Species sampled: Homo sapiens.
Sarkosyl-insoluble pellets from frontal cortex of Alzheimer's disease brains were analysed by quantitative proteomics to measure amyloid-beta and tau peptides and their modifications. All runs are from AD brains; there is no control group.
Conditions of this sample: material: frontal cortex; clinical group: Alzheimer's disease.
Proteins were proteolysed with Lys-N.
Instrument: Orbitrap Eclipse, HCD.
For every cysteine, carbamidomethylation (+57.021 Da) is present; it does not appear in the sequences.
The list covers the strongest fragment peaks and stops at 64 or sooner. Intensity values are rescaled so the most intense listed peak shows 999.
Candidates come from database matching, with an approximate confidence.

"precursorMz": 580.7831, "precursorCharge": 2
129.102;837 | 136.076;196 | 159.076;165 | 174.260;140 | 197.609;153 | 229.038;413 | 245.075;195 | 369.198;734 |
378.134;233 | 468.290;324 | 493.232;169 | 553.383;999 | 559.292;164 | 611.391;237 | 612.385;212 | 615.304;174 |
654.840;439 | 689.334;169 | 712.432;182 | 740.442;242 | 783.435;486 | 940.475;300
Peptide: KLQAAVDGPM(+15.99)D (0.60)
Annotation:
  378.134 y3
  611.391 b6
  783.435 b8